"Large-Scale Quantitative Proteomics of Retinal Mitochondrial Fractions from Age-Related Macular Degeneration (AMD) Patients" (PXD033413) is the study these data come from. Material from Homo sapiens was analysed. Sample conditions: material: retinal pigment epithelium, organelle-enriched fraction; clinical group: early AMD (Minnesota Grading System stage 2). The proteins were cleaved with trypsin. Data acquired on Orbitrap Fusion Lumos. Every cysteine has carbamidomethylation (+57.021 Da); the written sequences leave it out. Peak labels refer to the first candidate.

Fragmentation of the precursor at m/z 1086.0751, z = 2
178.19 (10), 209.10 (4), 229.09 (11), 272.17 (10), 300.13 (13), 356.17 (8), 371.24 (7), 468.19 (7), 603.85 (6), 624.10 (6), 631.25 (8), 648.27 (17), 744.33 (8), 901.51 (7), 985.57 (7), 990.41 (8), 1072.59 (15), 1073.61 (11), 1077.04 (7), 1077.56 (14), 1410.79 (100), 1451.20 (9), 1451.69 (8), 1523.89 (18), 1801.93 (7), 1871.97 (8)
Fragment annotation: b2 at 229.09, y2 at 272.17, b3 at 300.13, y3 at 371.24, b5-NH3 at 468.19, b6-NH3 at 631.25, b6 at 648.27, b7-NH3 at 744.33, y8 at 985.57, y9 at 1072.59, prec-NH3(2+) at 1077.56, y12 at 1410.79, y13 at 1523.89
ID: NNAANYLPQISHLLNHVPR
Confidence: probable, 90%
Mods: none
Calculated monoisotopic mass: 2170.1396 Da
Precursor mass error: -1.8 ppm
Explained intensity: 71%
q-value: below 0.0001
Organism: Homo sapiens